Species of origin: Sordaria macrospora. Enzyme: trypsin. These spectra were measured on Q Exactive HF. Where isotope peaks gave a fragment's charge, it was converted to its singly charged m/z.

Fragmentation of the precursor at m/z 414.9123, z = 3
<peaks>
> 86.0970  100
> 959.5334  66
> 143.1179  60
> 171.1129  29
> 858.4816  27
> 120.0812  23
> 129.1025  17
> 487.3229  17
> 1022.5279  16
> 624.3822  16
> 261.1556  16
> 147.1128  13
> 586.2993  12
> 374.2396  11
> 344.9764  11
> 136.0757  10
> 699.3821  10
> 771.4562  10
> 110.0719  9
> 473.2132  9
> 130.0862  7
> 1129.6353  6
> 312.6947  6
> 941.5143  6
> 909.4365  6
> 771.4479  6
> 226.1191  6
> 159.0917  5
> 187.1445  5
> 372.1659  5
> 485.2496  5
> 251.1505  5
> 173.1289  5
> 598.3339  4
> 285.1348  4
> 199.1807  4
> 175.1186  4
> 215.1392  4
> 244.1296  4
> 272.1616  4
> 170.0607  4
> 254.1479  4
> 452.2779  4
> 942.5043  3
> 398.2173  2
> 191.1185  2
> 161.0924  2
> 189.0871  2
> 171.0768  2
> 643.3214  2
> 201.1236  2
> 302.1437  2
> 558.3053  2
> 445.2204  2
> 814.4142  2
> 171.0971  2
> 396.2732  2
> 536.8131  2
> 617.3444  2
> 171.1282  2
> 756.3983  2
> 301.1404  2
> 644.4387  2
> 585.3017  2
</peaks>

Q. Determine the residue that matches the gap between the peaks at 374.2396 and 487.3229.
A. The residue mass of leucine or isoleucine (L/I) is 113.0841, which matches the gap of 113.0833.

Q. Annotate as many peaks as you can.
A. {"y1": 147.1128, "y2": 261.1556, "y3": 374.2396, "y4": 487.3229, "y5": 624.3822, "y5++": 312.6947, "y6": 771.4479, "y7": 858.4816, "y8": 959.5334, "y9++": 536.8131, "y10": 1129.6353, "b2": 171.1129, "b7": 756.3983, "y1-H2O": 129.1025, "y1-NH3": 130.0862, "y2-NH3": 244.1296, "y8-H2O": 941.5143, "y8-NH3": 942.5043, "a2": 143.1179, "internal TS-CO": 161.0924, "internal TS-H2O": 171.0768, "internal IT-CO": 187.1445, "internal TS": 189.0871, "internal IT": 215.1392, "internal HL": 251.1505, "internal GIT-H2O": 254.1479, "internal GIT": 272.1616, "internal FH": 285.1348, "internal SFH": 372.1659, "internal FHL": 398.2173, "internal TSFH": 473.2132, "internal SFHL": 485.2496, "imm L/I": 86.0970, "imm H": 110.0719, "imm F": 120.0812}

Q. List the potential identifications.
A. LGITSFHLLNK
Estimated probability: 0.99
Also possible: none

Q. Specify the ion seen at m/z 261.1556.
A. m/z 261.1556 = y2; the last 2 residues (NK), charge 1+.

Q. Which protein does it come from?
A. Heme peroxidase (SMACR_08010, A0A8S8ZUB8), residues 42 to 52.

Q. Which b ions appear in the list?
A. b2 and b7.